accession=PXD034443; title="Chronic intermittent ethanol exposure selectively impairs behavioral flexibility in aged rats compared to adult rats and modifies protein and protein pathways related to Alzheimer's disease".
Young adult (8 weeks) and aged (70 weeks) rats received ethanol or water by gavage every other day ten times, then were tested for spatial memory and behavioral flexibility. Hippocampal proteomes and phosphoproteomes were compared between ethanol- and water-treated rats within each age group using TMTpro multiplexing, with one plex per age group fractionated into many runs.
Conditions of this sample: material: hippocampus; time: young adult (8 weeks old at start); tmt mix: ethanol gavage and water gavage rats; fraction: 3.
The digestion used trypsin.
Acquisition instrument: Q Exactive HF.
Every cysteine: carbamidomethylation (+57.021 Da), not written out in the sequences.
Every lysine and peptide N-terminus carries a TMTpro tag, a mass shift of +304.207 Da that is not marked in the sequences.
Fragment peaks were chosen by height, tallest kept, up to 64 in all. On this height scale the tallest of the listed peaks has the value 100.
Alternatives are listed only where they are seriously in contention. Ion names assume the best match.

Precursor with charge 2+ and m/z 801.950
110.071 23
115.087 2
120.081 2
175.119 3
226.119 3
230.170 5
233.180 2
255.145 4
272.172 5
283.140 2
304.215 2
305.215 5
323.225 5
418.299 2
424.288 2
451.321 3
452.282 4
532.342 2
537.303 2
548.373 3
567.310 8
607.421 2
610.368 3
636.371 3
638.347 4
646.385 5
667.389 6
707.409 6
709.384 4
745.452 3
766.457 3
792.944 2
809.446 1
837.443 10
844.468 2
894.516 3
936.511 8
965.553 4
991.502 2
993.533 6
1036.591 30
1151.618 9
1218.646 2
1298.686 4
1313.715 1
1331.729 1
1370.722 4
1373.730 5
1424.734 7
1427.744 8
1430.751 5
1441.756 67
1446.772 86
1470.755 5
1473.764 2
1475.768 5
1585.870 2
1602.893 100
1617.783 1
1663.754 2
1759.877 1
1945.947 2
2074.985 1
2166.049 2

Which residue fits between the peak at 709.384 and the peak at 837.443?
Peak-to-peak difference 128.059; matches glutamine (Q), residue mass 128.059.

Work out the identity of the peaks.
175.119 [y(1) +R], 272.172 [y(2) +P], 610.368 [y(5) +PQI], 667.389 [y(6) +G], 766.457 [y(7) +V], 894.516 [y(8) +Q], 965.553 [y(9) +A], 1036.591 [y(10) +A], 1151.618 [y(11) +D], 452.282 [b(1) +F], 567.310 [b(2) +D], 638.347 [b(3) +A], 709.384 [b(4) +A], 837.443 [b(5) +Q], 936.511 [b(6) +V], 993.533 [b(7) +G], 1218.646 [b(9) +PQ], 1331.729 [b(10) +I], 255.145 [y(2)-NH3], 1313.715 [b(10)-H2O], 424.288 [a(1)], 809.446 [a(5)], 792.944 [p-H2O++], 1602.893 [p], 283.140 [internal-GPQ], 120.081 [Imm-F], 305.215 [whole tag]

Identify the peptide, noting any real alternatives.
#1 FDAAQVGPQIPR: 99%

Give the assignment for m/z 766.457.
What appears at m/z 766.457 is y(7), namely the last 7 residues (VGPQIPR), charge 1+.

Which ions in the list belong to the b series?
b1, b2, b3, b4, b5, b6, b7, b9 and b10.

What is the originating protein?
F-box/LRR-repeat protein 15 (Fbxl15, D4ABB4), residues 65 to 76.

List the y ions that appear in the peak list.
y1, y2, y5, y6, y7, y8, y9, y10 and y11.